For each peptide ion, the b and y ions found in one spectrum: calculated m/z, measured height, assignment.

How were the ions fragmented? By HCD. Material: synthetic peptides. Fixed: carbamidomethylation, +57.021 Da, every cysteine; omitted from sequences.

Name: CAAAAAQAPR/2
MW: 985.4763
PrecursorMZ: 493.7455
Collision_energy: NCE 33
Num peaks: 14
175.119 4 y1
232.075 48 b2
272.172 10 y2
303.112 70 b3
343.209 10 y3
374.149 11 b4
445.186 3 b5
471.267 14 y4
516.224 2 b6
542.305 37 y5
613.342 56 y6
684.379 64 y7
755.416 100 y8
826.453 12 y9

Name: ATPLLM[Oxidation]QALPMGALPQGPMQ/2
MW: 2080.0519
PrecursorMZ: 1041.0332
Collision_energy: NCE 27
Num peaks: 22
147.076 6 y1
278.117 2 y2
375.170 11 y3
383.229 2 b4
432.191 19 y4
496.313 2 b5
560.250 2 y5
643.348 2 b6
657.302 100 y6
770.387 10 y7
771.407 7 b7
842.444 13 b8
898.445 3 y9
955.528 35 b9
1126.538 57 y11
1183.621 3 b11
1239.622 4 y12
1240.643 3 b12
1311.680 5 b13
1424.764 14 b14
1649.875 2 b16
1706.897 2 b17

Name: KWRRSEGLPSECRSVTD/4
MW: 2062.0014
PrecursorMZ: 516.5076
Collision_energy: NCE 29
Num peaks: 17
134.045 49 y1
235.092 33 y2
357.712 2 b5(2+)
370.877 3 b9(3+)
399.888 2 b10(3+)
422.233 2 b6(2+)
442.902 2 b11(3+)
450.744 2 b7(2+)
507.286 30 b8(2+)
548.279 11 b13(3+)
577.294 35 y5
599.328 13 b10(2+)
610.313 100 b15(3+)
643.995 92 b16(3+)
663.849 12 b11(2+)
737.325 10 y6
866.367 2 y7

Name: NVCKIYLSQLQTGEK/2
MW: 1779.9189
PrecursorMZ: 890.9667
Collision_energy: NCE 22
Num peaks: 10
374.149 1 b3
434.225 1 y4
615.328 3 b5
778.392 1 b6
784.411 5 y13(2+)
890.458 18 y8
891.476 100 b7
1003.542 2 y9
1166.605 5 y10
1279.689 2 y11

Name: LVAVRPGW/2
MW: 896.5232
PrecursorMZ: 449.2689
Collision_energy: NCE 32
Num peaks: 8
213.160 12 b2
284.197 2 b3
359.171 9 y3
515.273 5 y4
539.366 1 b5
614.341 11 y5
685.378 100 y6
784.446 15 y7

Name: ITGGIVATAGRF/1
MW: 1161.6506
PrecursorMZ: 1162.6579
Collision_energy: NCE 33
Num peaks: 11
215.139 12 b2
322.187 8 y2
329.182 100 b4
379.209 18 y3
442.266 49 b5
450.246 16 y4
541.334 21 b6
551.294 12 y5
612.372 19 b7
622.331 19 y6
997.579 48 b11

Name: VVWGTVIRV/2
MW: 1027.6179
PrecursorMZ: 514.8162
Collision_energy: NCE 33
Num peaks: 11
199.144 25 b2
274.187 4 y2
385.223 2 b3
387.271 11 y3
415.748 4 y7(2+)
442.245 3 b4
486.340 12 y4
587.388 18 y5
644.409 70 y6
830.488 100 y7
929.557 5 y8

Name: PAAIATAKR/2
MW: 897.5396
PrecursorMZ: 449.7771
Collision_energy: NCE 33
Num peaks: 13
169.097 57 b2
175.119 63 y1
240.134 69 b3
303.214 5 y2
353.218 12 b4
365.732 9 y7(2+)
374.251 6 y3
401.251 8 y8(2+)
475.299 24 y4
546.336 83 y5
659.420 45 y6
730.457 100 y7
801.494 73 y8

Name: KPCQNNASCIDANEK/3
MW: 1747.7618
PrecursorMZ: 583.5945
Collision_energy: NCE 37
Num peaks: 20
147.113 15 y1
226.155 20 b2
276.155 18 y2
314.647 6 b5(2+)
371.669 32 b6(2+)
386.186 8 b3
390.198 33 y3
407.187 10 b7(2+)
450.703 5 b8(2+)
461.235 45 y4
514.244 8 b4
576.262 100 y5
628.287 31 b5
689.346 52 y6
742.330 58 b6
813.367 18 b7
849.377 36 y7
900.399 6 b8
936.409 41 y8
1060.430 6 b9